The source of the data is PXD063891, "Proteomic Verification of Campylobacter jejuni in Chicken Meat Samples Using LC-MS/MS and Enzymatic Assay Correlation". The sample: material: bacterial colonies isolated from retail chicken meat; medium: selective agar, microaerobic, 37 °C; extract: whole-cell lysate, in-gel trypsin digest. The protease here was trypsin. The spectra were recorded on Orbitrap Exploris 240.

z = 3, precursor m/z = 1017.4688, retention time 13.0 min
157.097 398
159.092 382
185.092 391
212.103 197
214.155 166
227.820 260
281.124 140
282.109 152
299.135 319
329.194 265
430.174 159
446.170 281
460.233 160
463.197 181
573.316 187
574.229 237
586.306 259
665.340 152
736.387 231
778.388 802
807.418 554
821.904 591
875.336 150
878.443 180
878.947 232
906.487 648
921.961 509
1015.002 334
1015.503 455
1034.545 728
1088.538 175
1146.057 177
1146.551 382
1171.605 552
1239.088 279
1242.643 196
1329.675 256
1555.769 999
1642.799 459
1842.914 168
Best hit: SPNM[Oxidation]QWDFWSLSPESAHQVAYLMGPR
Probability: 99%
Lower-ranked matches: nothing close
Mods: oxidation on M4; Monoisotopic mass: 3049.3851 Da; Intensity explained: 95%; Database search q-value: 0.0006; Precursor neutral mass: 3049.385 Da; Stretches of unproven order: S1-P2, P13-E14, G24-R26
Fragment annotation: 157.097 = a2; 159.092 = imm(W); 185.092 = b2; 212.103 = int. PN; 281.124 = b3-H2O; 282.109 = b3-NH3; 299.135 = b3; 329.194 = y3; 430.174 = int. QWD; 446.170 = b4; 460.233 = y4; 573.316 = y5; 574.229 = b5; 586.306 = y10²⁺; 665.340 = y12²⁺; 736.387 = y6; 778.388 = y14²⁺; 807.418 = y7; 821.904 = y15²⁺; 875.336 = b7; 878.443 = y16²⁺; 878.947 = y16²⁺+i; 906.487 = y8; 921.961 = y17²⁺; 1015.002 = y18²⁺; 1015.503 = y18²⁺+i; 1034.545 = y9; 1088.538 = y19²⁺; 1146.057 = y20²⁺; 1146.551 = y20²⁺+i; 1171.605 = y10; 1239.088 = y21²⁺; 1242.643 = y11; 1329.675 = y12; 1555.769 = y14; 1642.799 = y15; 1842.914 = y17